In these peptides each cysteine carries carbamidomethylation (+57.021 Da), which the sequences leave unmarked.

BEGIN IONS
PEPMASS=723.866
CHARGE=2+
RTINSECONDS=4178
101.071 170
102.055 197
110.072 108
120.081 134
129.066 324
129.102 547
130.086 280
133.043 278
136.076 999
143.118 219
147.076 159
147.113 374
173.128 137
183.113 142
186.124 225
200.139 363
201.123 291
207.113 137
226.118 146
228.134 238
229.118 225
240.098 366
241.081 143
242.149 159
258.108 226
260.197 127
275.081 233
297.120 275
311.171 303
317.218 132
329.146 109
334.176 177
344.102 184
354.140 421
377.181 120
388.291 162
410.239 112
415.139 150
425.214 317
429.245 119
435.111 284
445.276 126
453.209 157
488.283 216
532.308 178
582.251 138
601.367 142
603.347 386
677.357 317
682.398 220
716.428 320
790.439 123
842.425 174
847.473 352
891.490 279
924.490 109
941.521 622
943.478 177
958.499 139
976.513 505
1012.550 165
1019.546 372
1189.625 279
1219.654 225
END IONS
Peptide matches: {"EQGGVEMLASQGIK": "confident"}
Modified residues: none
Intensity explained: 38%
Protein's organism: Dicentrarchus labrax
Observed mass: 1445.717 Da
Order taken from the database: E1-Q2, G3-V5
What each peak is:
m/z 147.113: y1+
m/z 260.197: y2+
m/z 317.218: y3+
m/z 445.276: y4+
m/z 532.308: y5+
m/z 603.347: y6+
m/z 716.428: y7+
m/z 847.473: y8+
m/z 976.513: y9+
m/z 1189.625: y12+
m/z 258.108: b2+
m/z 129.102: y1-H2O+
m/z 130.086: y1-NH3+
m/z 958.499: y9-H2O+
m/z 240.098: b2-H2O+
m/z 241.081: b2-NH3+
m/z 297.120: b3-H2O+
m/z 354.140: b4-H2O+
m/z 453.209: b5-H2O+
m/z 582.251: b6-H2O+
m/z 102.055: a1+
m/z 101.071: imm Q

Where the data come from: This sample is of Dicentrarchus labrax origin. Experimental condition: material: liver; time: 85 days of feeding. The proteins were cleaved with trypsin. Acquisition instrument: Q Exactive.